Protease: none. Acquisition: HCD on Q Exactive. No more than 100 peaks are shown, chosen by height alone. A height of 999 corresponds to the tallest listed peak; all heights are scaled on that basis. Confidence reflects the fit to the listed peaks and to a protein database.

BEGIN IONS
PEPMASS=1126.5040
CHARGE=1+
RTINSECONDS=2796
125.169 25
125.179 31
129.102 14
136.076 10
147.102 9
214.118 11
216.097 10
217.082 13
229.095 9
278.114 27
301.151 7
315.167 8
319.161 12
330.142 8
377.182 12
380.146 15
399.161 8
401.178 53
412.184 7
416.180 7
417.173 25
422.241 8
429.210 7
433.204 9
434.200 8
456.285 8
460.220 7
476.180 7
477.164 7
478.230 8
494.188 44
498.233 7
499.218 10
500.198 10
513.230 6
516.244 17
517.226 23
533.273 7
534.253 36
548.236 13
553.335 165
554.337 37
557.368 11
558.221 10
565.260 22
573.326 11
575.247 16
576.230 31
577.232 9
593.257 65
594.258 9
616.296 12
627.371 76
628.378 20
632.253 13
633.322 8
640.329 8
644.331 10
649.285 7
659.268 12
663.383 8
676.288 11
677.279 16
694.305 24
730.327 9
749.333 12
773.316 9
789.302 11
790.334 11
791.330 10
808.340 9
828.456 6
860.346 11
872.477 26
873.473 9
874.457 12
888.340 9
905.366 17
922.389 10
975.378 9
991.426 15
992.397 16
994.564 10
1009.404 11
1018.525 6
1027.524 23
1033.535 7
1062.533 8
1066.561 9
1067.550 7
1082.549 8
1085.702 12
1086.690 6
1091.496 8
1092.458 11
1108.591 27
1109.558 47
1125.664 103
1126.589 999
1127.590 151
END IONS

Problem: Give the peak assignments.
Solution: 319.161 [y3 +NSV] | 433.204 [y4 +N] | 534.253 [y5 +T] | 633.322 [y6 +V] | 217.082 [b2 +SE] | 380.146 [b3 +Y] | 494.188 [b4 +N] | 593.257 [b5 +V] | 694.305 [b6 +T] | 808.340 [b7 +N] | 922.389 [b8 +N] | 301.151 [y3-H2O] | 516.244 [y5-H2O] | 517.226 [y5-NH3] | 616.296 [y6-NH3] | 575.247 [b5-H2O] | 576.230 [b5-NH3] | 676.288 [b6-H2O] | 677.279 [b6-NH3] | 790.334 [b7-H2O] | 905.366 [b8-NH3] | 992.397 [b9-NH3] | 565.260 [a5] | 315.167 [internal NVT] | 330.142 [internal TNN] | 377.182 [internal YNV] | 417.173 [internal TNNS] | 429.210 [internal NVTN] | 478.230 [internal YNVT] | 136.076 [Imm-Y] | 577.232 [b5-NH3 iso1] | 594.258 [b5 iso1] | 791.330 [b7-H2O iso1]

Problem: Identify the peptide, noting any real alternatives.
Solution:
1) SEYNVTNNSV (0.99)

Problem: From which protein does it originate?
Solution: Cell division cycle 5-like protein (CDC5L, Q99459), residues 339 to 348.

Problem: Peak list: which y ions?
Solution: y3, y4, y5 and y6.